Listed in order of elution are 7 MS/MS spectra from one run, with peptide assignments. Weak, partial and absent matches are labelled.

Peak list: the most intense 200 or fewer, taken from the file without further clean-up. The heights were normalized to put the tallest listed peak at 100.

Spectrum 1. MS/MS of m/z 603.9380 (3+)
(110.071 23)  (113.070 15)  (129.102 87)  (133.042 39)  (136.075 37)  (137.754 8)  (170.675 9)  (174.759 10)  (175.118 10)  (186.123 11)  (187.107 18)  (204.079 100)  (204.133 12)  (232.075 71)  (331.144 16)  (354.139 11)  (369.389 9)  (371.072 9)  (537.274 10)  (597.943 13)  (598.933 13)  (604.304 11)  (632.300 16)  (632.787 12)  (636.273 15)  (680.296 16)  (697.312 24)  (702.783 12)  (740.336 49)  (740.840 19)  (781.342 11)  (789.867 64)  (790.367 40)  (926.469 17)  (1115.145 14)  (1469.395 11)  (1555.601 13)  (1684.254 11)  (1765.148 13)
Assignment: C(+57.02)AVSEHEATKC(+57.02)QSFR
Confidence: very strong
Other contenders: nothing close
Molecular formula: C73H116N24O26S2 | From protein: Serotransferrin (TF, P02787) | Position in protein: 28-42
Explained peaks:
204.08: a2
232.08: b2
789.87: y13(2+)
740.34: y12(2+)
790.37: y13(2+) 13C
133.04: a1
697.31: y5
110.07: imm. H
740.84: y12(2+) 13C
187.11: int(VS)
926.47: y7
632.30: y10(2+)
331.14: b3
597.94: p-H2O(3+)
354.14: int(SEH)
781.34: y13-NH3(2+)
537.27: y4
175.12: y1

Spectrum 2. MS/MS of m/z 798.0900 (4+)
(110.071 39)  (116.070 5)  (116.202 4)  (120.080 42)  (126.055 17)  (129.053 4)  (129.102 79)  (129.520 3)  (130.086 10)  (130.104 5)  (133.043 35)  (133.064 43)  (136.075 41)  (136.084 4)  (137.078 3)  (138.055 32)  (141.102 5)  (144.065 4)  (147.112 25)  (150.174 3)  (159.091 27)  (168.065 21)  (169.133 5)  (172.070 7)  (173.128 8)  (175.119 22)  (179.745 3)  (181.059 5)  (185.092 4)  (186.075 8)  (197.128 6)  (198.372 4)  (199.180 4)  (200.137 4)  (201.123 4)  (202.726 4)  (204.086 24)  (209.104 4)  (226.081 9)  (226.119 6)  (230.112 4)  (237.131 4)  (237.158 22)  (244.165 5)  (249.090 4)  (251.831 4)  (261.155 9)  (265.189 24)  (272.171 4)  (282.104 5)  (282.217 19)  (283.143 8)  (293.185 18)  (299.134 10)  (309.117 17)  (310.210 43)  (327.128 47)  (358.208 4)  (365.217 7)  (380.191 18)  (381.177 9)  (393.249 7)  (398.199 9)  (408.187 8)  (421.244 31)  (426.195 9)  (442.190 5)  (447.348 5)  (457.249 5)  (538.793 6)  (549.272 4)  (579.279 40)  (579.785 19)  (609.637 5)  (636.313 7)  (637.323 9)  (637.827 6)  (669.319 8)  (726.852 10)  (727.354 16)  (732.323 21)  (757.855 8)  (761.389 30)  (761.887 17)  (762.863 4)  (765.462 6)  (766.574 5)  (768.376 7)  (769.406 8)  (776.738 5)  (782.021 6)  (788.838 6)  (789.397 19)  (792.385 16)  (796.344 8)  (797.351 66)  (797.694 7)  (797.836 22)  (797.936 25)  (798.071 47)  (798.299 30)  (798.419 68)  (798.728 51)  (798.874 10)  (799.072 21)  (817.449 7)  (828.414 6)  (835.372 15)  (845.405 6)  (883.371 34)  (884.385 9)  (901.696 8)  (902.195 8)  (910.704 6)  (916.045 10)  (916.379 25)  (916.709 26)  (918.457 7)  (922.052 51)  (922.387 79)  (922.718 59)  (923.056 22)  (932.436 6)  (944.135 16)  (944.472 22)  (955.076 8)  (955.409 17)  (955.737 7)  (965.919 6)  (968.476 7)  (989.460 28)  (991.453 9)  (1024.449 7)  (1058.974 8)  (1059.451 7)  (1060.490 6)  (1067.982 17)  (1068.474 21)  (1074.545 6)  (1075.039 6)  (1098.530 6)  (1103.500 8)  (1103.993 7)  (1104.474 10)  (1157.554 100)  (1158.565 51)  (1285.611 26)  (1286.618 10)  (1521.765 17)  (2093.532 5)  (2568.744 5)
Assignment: (-17.03)-QNTVC(+57.02)TC(+57.02)HAGFFLRENEC(+57.02)VSC(+57.02)SNC(+57.02)KK
Confidence: strong
Other contenders: nothing close
Molecular formula: C129H201N41O44S5 | From protein: Tumor necrosis factor receptor superfamily member 1A (TNFRSF1A, P19438) | Position in protein: 162-187
Explained peaks:
922.39: y22(3+) 13C
129.10: y1-H2O
922.72: y22(3+) 13C2
922.05: y22(3+)
327.13: b3
120.08: imm. F
110.07: imm. H
133.04: imm. C(cam)
883.37: y7
147.11: y1
923.06: y22(3+) 13C3
955.41: y23(3+) 13C
1067.98: y17(2+)
309.12: b3-H2O
130.09: y1-NH3
299.13: a3
1104.47: b18(2+)
426.20: b4
398.20: a4
226.08: b2
1058.97: y17-H2O(2+)
408.19: b4-H2O
1103.50: y18(2+)
955.08: y23(3+)
796.34: y6
1103.99: y18(2+) 13C
955.74: y23(3+) 13C2
636.31: y5
1059.45: y17-NH3(2+)
1024.45: b17(2+)
965.92: y15(2+)
130.10: y1-H2O 13C
442.19: y7(2+)
549.27: y4

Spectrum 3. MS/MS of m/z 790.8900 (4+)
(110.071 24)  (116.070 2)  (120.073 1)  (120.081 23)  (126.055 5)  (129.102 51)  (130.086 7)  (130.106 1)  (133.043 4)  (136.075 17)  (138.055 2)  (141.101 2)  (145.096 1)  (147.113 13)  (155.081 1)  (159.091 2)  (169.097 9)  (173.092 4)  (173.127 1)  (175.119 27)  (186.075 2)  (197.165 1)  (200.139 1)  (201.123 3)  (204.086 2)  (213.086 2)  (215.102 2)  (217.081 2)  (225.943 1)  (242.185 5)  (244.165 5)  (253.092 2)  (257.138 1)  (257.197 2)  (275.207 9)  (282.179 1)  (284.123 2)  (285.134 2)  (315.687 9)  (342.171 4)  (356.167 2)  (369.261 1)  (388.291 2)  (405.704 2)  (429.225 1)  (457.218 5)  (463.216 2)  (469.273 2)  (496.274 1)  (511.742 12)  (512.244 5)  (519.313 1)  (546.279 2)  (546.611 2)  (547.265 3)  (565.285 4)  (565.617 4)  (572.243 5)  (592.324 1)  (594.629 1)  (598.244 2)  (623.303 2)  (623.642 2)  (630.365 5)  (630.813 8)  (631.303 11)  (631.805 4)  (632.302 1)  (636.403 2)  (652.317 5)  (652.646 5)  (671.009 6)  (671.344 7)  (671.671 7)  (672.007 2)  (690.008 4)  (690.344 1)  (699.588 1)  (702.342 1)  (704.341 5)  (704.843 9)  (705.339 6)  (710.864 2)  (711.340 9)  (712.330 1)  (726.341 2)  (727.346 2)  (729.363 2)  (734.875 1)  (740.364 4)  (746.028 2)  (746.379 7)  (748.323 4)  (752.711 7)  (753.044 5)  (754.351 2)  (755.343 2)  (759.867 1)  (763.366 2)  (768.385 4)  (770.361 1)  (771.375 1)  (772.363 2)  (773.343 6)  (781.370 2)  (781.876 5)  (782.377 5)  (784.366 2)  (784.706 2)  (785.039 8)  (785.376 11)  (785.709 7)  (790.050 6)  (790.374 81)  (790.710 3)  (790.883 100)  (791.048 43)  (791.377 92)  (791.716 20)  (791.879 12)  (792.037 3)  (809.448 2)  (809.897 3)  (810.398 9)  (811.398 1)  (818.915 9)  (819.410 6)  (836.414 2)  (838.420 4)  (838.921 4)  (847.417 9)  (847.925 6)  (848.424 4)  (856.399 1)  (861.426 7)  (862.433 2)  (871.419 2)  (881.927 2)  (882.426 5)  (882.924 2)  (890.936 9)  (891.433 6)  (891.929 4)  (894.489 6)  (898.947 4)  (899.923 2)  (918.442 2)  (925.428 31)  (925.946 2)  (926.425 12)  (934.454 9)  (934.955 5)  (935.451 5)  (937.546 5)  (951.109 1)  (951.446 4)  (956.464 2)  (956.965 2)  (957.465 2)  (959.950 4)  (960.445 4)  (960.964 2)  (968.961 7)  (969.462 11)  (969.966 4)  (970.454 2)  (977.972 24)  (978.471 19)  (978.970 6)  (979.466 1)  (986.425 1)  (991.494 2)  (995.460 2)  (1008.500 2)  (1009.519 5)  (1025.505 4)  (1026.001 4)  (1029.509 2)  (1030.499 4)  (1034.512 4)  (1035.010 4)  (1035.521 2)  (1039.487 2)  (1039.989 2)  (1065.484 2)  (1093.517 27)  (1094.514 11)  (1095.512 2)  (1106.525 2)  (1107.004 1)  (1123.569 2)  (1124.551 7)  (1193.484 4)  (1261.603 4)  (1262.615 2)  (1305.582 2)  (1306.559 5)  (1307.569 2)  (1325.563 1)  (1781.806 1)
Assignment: RYMM(+15.99)IVDPAISSSGPAGSYRPYDEGLRR
Confidence: weak
Other contenders: RYM(+15.99)MIVDPAISSSGPAGSYRPYDEGLRR, weak
The doubt is over which residue is modified.
From protein: Lysosomal alpha-glucosidase (GAA, P10253) | Position in protein: 437-464
Explained peaks, taking the likeliest candidate:
790.88: p(4+)
925.43: b7
1093.52: b9
175.12: y1
977.97: y18(2+)
978.47: y18(2+) 13C
136.08: imm. Y
511.74: b8(2+)
926.43: b7 13C
1094.51: b9 13C
969.46: y18-NH3(2+)
847.42: y15(2+)
890.94: y16(2+)
818.92: y14(2+)
810.40: b6
711.34: b5
169.10: int(PA)
934.45: y17(2+)
315.69: y5(2+)
861.43: b7-CH4SO
968.96: y18-H2O(2+)
847.93: y15(2+) 13C
891.43: y16(2+) 13C
978.97: y18(2+) 13C2
819.41: y14(2+) 13C
652.32: y18(3+)
630.37: y5
934.96: y17(2+) 13C
935.45: y17(2+) 13C2
882.43: y16-NH3(2+)
652.65: y18(3+) 13C
512.24: b8(2+) 13C
838.42: y15-H2O(2+)
1035.01: y19(2+) 13C
1034.51: y19(2+)
565.62: y15(3+) 13C
969.97: y18-NH3(2+) 13C
565.29: y15(3+)
838.92: y15-H2O(2+) 13C
848.42: y15(2+) 13C2
690.01: y19(3+)
891.93: y16(2+) 13C2
1026.00: y19-H2O(2+) 13C
1025.51: y19-H2O(2+)
809.90: y14-H2O(2+)
547.27: b9(2+)
201.12: int(IS)
623.64: y17(3+) 13C
463.22: b7(2+)
284.12: int(DPA)
405.70: b6(2+)
881.93: y16-H2O(2+)
141.10: int(PA-CO)
1095.51: b9 13C2
882.92: y16-NH3(2+) 13C
213.09: int(DP)
215.10: int(VD)
356.17: b5(2+)
546.28: y14(3+)
1035.52: y19(2+) 13C2
598.24: b4
925.95: y17-NH3(2+)
746.03: y21(3+)
623.30: y17(3+)
546.61: y14(3+) 13C
862.43: b7-CH4SO 13C
754.35: b14-NH3(2+)
726.34: y12-NH3(2+)
690.34: y19(3+) 13C
979.47: y18(2+) 13C3
734.88: y12(2+)
282.18: int(PAI)
173.13: int(IS-CO)
155.08: int(GP)
811.40: b6 13C

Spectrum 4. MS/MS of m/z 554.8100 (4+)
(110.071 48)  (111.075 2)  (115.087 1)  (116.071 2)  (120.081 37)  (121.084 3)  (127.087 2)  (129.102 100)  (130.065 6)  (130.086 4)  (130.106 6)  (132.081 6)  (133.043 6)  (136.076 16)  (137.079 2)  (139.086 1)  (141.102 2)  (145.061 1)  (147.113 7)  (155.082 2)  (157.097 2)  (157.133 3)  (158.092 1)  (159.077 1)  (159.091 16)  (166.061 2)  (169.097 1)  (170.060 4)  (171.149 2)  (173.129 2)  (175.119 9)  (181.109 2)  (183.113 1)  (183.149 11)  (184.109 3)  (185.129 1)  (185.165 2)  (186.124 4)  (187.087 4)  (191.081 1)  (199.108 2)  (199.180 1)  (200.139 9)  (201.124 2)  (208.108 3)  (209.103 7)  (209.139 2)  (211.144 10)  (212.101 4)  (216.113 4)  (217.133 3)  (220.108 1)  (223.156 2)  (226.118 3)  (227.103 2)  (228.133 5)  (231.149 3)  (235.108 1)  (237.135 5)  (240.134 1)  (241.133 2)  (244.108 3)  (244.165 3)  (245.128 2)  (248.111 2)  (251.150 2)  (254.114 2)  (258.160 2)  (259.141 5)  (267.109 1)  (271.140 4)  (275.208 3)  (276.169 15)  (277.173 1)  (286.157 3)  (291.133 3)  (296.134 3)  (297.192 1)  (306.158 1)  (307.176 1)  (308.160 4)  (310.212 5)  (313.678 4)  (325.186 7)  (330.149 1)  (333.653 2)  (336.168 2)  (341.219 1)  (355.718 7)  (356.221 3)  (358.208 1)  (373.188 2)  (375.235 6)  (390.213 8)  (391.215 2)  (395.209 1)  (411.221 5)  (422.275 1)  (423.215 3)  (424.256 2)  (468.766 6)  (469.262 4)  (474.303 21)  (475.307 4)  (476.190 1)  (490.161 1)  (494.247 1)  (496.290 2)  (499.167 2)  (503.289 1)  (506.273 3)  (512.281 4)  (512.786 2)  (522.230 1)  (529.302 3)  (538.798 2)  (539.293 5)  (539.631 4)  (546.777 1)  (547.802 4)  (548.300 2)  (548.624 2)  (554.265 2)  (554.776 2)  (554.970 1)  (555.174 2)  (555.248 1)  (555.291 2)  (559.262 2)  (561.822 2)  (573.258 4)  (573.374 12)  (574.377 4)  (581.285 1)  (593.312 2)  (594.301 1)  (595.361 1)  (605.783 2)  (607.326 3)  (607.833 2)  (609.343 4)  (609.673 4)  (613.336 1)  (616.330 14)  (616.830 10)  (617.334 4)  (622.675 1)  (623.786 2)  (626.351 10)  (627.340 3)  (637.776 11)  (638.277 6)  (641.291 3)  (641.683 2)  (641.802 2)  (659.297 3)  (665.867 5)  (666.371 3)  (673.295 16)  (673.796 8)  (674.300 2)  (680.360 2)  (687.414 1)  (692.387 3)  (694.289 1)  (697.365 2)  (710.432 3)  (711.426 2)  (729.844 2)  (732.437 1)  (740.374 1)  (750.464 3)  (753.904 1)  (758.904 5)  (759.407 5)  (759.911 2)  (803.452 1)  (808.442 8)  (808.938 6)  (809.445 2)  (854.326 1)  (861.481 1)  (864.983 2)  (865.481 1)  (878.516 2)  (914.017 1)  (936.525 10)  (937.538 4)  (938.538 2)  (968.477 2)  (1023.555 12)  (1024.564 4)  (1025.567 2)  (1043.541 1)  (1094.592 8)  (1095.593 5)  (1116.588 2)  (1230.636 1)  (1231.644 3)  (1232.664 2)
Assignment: FKNPLVWVHASPEHVVVTR as its M+1 isotope
Confidence: strong
Other contenders: nothing close
Molecular formula: C104H159N29O25 | From protein: Inter-alpha-trypsin inhibitor heavy chain H4 (ITIH4, Q14624) | Position in protein: 787-805
Explained peaks:
110.07: imm. H
120.08: imm. F
474.30: y4
159.09: imm. W
276.17: b2
616.33: y11(2+)
573.37: y5
1023.56: y9
183.15: int(PL-CO)
211.14: int(PL)
936.53: y8
616.83: y11(2+) 13C
175.12: y1
1094.59: y10
390.21: b3
808.44: y14(2+)
209.10: int(HA)
325.19: int(NPL)
355.72: y6(2+)
375.24: y3
808.94: y14(2+) 13C
468.77: y8(2+)
758.90: y13(2+)
759.41: y13(2+) 13C
665.87: y12(2+)
237.14: int(VH)
411.22: y11(3+)
539.29: y14(3+)
1095.59: y10 13C
259.14: b2-NH3
310.21: int(PLV)
1024.56: y9 13C
617.33: y11(2+) 13C2
212.10: int(NP)
512.28: y9(2+)
475.31: y4 13C
609.67: y16(3+) 13C
609.34: y16(3+)
547.80: y10(2+)
539.63: y14(3+) 13C
574.38: y5 13C
710.43: y6
1231.64: y11
286.16: int(VW)
121.08: imm. F 13C
666.37: y12(2+) 13C
296.13: int(HAS)
607.33: y11-H2O(2+)
423.22: int(WVH)
356.22: y6(2+) 13C
184.11: int(NP-CO)
506.27: y13(3+)
809.45: y14(2+) 13C2
391.22: b3 13C
111.08: imm. H 13C
181.11: int(HA-CO)
258.16: b2-H2O
496.29: int(PLVW)
373.19: b3-NH3
512.79: y9(2+) 13C
1025.57: y9 13C2
227.10: int(PE)
864.98: y15(2+)
209.14: int(VH-CO)
680.36: b12-NH3(2+)
759.91: y13(2+) 13C2
424.26: int(NPLV)
173.13: int(VT-CO)
548.30: y10(2+) 13C
199.11: int(PE-CO)
201.12: int(VT)
538.80: y10-H2O(2+)
607.83: y11-H2O(2+) 13C
158.09: y1-NH3
183.11: int(VT-H2O)
865.48: y15(2+) 13C
277.17: b2 13C
159.08: int(AS)
595.36: int(PLVWV)
267.11: int(EH)
358.21: y3-NH3
494.25: int(WVHA)

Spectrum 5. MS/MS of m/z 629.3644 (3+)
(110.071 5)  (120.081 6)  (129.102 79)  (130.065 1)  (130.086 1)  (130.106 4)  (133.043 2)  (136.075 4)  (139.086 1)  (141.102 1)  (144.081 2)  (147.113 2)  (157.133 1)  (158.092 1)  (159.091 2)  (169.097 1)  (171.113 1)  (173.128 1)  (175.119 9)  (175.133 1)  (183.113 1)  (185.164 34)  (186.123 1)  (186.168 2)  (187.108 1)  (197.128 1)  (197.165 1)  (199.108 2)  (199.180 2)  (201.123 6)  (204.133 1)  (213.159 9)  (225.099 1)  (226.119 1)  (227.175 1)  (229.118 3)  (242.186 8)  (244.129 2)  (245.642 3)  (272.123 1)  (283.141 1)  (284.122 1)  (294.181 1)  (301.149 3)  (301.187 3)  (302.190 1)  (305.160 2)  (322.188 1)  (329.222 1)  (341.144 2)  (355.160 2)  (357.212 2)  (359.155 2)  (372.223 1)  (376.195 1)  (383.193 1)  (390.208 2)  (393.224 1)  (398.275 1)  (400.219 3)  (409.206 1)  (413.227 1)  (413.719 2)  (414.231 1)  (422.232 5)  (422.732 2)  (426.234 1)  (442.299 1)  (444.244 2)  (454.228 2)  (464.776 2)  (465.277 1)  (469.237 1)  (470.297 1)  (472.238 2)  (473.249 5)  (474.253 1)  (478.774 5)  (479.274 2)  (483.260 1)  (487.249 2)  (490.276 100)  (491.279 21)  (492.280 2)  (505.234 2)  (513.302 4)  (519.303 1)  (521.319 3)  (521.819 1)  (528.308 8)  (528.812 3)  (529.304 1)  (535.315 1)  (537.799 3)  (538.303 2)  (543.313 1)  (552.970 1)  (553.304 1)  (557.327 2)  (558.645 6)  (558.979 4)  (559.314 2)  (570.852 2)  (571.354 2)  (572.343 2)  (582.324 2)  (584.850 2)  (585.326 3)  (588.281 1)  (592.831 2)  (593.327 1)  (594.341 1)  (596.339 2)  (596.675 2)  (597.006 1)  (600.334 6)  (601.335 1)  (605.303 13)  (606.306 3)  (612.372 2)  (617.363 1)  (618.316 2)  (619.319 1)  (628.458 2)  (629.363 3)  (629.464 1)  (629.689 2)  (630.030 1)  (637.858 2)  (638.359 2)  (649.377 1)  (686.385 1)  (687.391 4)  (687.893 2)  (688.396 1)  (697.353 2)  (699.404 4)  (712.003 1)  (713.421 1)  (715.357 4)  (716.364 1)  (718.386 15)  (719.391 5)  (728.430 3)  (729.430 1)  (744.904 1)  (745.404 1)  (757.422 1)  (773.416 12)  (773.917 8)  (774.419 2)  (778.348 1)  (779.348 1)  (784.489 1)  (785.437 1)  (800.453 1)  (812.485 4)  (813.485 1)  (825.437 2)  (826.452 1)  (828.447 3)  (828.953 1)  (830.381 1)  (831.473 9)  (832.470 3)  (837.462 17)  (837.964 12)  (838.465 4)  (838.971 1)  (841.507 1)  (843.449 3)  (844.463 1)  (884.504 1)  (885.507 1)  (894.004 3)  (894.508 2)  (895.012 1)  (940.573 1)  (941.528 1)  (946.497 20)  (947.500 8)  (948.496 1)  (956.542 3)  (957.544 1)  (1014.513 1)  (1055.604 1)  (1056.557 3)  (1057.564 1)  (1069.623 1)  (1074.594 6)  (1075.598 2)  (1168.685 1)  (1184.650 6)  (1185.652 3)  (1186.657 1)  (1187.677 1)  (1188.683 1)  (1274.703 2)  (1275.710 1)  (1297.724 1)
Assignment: VLKGDVSLKDIIDPAFR
Confidence: very strong
Other contenders: nothing close
Molecular formula: C86H144N22O25 | From protein: Di-N-acetylchitobiase (CTBS, Q01459) | Position in protein: 103-119
Explained peaks:
490.28: y4
185.16: a2
491.28: y4 13C
946.50: y8
837.46: y15(2+)
718.39: y6
605.30: y5
773.42: y14(2+)
837.96: y15(2+) 13C
175.12: y1
831.47: y7
213.16: b2
947.50: y8 13C
528.31: b10(2+)
242.19: int(LK)
773.92: y14(2+) 13C
1074.59: y9
558.65: y15(3+)
120.08: imm. F
201.12: int(SL)
719.39: y6 13C
473.25: y4-NH3
558.98: y15(3+) 13C
838.47: y15(2+) 13C2
699.40: b7
513.30: b5
812.49: b8
687.39: y12(2+)
606.31: y5 13C
832.47: y7 13C
537.80: y9(2+)
229.12: int(DI)
629.36: p(3+)
301.15: int(KGD)
245.64: y4(2+)
528.81: b10(2+) 13C
400.22: int(KGDV)
894.00: y16(2+)
1075.60: y9 13C
357.21: int(LKD)
894.51: y16(2+) 13C
612.37: b6
186.17: a2 13C
444.24: int(SLKD)
359.16: int(GDVS)
584.85: b11(2+)
1274.70: y11
538.30: y9(2+) 13C
492.28: y4 13C2
637.86: y11(2+)
559.31: y15(3+) 13C2
774.42: y14(2+) 13C2
596.68: y16(3+) 13C
596.34: y16(3+)
687.89: y12(2+) 13C
305.16: y2-NH3
199.18: int(II-CO)
244.13: int(KD)
638.36: y11(2+) 13C
1187.68: y10
744.90: y13(2+)
414.23: int(LKGD)
1055.60: b10
169.10: int(PA)
948.50: y8 13C2
470.30: int(LKDI)
173.13: int(SL-CO)
393.22: y3
187.11: int(VS)
272.12: int(GDV)
158.09: y1-NH3
745.40: y13(2+) 13C
519.30: b10-H2O(2+)
183.11: int(SL-H2O)
1275.71: y11 13C
398.28: b4
474.25: y4-NH3 13C
322.19: y2
594.34: y10(2+)
1188.68: y10 13C
227.18: int(II)
588.28: y5-NH3
1168.69: b11
284.12: int(DPA)
813.49: b8 13C
186.12: int(KG)
141.10: int(PA-CO)
784.49: a8
376.20: y3-NH3
597.01: y16(3+) 13C2
940.57: b9
688.40: y12(2+) 13C2
895.01: y16(2+) 13C2
838.97: y15(2+) 13C3

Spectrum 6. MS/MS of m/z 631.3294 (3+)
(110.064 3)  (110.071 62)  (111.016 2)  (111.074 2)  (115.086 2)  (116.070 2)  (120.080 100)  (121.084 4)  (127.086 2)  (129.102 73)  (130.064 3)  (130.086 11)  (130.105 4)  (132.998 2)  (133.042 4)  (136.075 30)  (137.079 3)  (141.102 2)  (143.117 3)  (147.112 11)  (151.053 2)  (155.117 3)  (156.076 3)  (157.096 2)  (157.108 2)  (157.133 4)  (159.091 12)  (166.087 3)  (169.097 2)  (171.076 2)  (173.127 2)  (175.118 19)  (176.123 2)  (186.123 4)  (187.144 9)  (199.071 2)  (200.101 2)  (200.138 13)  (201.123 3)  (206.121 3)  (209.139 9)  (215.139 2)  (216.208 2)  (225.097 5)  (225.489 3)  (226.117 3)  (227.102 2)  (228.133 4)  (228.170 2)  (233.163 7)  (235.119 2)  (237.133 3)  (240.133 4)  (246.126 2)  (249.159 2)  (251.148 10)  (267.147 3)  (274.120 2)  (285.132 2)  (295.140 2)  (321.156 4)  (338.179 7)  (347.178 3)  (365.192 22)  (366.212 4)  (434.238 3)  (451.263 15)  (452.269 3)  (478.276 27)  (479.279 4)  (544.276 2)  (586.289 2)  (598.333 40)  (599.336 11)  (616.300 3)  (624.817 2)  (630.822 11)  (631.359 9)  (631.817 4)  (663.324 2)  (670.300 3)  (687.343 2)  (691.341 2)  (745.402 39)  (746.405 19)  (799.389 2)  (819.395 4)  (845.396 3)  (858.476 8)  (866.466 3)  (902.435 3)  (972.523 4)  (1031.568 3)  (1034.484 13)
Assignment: NIHIPEDTNLFFLYR
Confidence: very strong
Other contenders: nothing close
Molecular formula: C89H130N22O24 | From protein: UDP-GalNAc:beta-1,3-N-acetylgalactosaminyltransferase 1 (B3GALNT1, O75752) | Position in protein: 280-294
Explained peaks:
120.08: imm. F
110.07: imm. H
598.33: y4
745.40: y5
136.08: imm. Y
478.28: b4
365.19: b3
746.41: y5 13C
175.12: y1
451.26: y3
200.14: a2
1034.48: b9
599.34: y4 13C
251.15: int(IH)
858.48: y6
338.18: y2
819.40: b7
321.16: y2-NH3
228.13: b2
479.28: b4 13C
121.08: imm. F 13C
972.52: y7
902.44: b8-H2O
434.24: y3-NH3
670.30: int(PEDTNL)
452.27: y3 13C
267.15: int(FF-CO)
137.08: imm. Y 13C
347.18: b3-H2O
176.12: y1 13C
687.34: b6-NH3
111.07: imm. H 13C
295.14: int(FF)
586.29: y9-NH3(2+)
227.10: int(PE)
157.11: y1-H2O

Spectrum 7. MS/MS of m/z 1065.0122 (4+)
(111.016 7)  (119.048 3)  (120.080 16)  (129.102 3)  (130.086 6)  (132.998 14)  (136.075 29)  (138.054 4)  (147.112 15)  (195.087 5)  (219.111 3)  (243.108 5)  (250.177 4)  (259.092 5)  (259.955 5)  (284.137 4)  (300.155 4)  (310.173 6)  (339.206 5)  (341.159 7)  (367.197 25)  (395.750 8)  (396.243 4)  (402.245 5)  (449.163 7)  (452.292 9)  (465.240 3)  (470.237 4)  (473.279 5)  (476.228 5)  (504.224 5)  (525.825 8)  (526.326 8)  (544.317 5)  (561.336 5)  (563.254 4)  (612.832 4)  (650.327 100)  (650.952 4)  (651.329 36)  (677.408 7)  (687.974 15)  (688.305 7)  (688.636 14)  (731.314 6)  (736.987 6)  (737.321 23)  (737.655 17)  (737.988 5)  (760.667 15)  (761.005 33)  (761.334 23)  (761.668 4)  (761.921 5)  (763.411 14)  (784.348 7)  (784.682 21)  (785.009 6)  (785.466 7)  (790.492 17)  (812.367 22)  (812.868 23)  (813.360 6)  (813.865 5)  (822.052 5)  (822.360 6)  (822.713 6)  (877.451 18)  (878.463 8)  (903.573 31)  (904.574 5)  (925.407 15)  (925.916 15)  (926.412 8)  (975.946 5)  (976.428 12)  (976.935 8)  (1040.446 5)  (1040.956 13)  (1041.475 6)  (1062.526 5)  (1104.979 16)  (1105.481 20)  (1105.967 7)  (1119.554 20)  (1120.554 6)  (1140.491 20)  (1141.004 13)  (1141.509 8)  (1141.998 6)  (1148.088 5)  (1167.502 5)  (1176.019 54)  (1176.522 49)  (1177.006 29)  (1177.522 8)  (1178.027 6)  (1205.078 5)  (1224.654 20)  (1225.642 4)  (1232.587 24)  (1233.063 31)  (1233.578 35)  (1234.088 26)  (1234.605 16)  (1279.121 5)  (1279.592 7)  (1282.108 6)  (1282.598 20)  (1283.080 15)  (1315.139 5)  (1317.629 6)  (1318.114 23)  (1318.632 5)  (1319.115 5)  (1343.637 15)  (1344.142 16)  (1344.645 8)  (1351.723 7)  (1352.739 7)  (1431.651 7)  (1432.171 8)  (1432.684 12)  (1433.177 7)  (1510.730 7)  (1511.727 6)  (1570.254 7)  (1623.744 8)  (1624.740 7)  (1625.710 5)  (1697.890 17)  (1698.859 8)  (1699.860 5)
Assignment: HGPGLIYRQPNC(+57.02)DDPETEEAALVAIDYINQNLPWGYK
Confidence: very strong
Other contenders: nothing close
Molecular formula: C190H282N50O60S | From protein: Alpha-2-HS-glycoprotein (AHSG, P02765) | Position in protein: 21-57
Explained peaks:
650.33: y5
1176.02: b21(2+)
1176.52: b21(2+) 13C
651.33: y5 13C
761.01: b20(3+) 13C
136.08: imm. Y
367.20: y3
812.87: b14(2+) 13C
761.33: b20(3+) 13C2
812.37: b14(2+)
1105.48: b19(2+) 13C
1119.55: y9
1140.49: b20(2+)
877.45: y7
1104.98: b19(2+)
925.41: b16(2+)
147.11: y1
760.67: b20(3+)
925.92: b16(2+) 13C
763.41: y6
1623.74: b14
926.41: b16(2+) 13C2
1431.65: b26(2+)
1510.73: y12
1624.74: b14 13C
341.16: int(PWG)
784.35: b21(3+)
1120.55: y9 13C
130.09: y1-NH3
1282.11: b23(2+)
1511.73: y12 13C
736.99: b19(3+)
310.17: y2
1317.63: b24(2+)
243.11: int(NQ)
259.09: int(EE)
1167.50: b21-NH3(2+)
504.22: int(PWGY)
1040.45: b18(2+)
975.95: b17(2+)
195.09: b2
822.05: b22(3+)
284.14: int(PW)
470.24: int(INQN)
300.16: int(AID)
761.67: b20(3+) 13C3
650.95: b17(3+)
129.10: y1-H2O

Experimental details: organism=Homo sapiens. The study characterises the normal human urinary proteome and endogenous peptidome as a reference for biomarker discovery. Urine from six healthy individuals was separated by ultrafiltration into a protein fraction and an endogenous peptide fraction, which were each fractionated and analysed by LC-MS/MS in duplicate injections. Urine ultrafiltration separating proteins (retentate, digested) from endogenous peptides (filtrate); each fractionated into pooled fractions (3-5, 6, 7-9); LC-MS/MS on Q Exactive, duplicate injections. Experimental condition: material: urine; clinical group: healthy; extract: protein fraction (ultrafiltration retentate, digested); fraction: fraction 7-9; method: LC-MS/MS, Q Exactive. Fragmentation by HCD.